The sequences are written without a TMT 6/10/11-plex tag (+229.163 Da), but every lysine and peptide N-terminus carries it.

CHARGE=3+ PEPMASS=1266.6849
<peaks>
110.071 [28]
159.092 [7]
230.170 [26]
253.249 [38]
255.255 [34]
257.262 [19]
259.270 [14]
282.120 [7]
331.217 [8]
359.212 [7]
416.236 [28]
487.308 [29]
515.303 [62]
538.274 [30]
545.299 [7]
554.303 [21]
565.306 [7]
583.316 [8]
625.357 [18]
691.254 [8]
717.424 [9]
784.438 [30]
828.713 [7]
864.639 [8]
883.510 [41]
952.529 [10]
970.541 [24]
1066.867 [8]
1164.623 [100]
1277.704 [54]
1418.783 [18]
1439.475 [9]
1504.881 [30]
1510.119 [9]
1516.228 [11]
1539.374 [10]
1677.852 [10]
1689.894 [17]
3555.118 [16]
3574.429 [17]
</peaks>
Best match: EGVPTAVSHGLWLNIPDYDAPTQLVKPHER (probable)
Modified residues: only the fixed ones
Precursor error: +0.6 ppm
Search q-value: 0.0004
Measured neutral mass: 3797.033 Da
Order taken from the database: P4-A6, W12-D19, P21-K26, P27-R30
Fragment matches:
<peaks>
110.071 [28] (Imm-H)
159.092 [7] (Imm-W)
230.170 [26] (cleaved tag)
253.249 [38] (?)
255.255 [34] (?)
257.262 [19] (?)
259.270 [14] (?)
282.120 [7] (SHG internal)
331.217 [8] (a1)
359.212 [7] (b1)
416.236 [28] (b2)
487.308 [29] (a3)
515.303 [62] (b3)
538.274 [30] (y4)
545.299 [7] (b9-H2O^2)
554.303 [21] (b9^2)
565.306 [7] (?)
583.316 [8] (?)
625.357 [18] (?)
691.254 [8] (?)
717.424 [9] (y10^2)
784.438 [30] (b6)
828.713 [7] (?)
864.639 [8] (?)
883.510 [41] (b7)
952.529 [10] (b8-H2O)
970.541 [24] (b8)
1066.867 [8] (?)
1164.623 [100] (b10)
1277.704 [54] (b11)
1418.783 [18] (?)
1439.475 [9] (?)
1504.881 [30] (y11)
1510.119 [9] (?)
1516.228 [11] (?)
1539.374 [10] (?)
1677.852 [10] (?)
1689.894 [17] (?)
3555.118 [16] (?)
3574.429 [17] (?)
</peaks>

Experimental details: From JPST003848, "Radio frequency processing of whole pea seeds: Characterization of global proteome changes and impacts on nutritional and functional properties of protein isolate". The sample was taken from Lathyrus oleraceus subsp. oleraceus. The sample: material: seed protein isolate. Protease for the digest: trypsin. Data were collected on Q Exactive.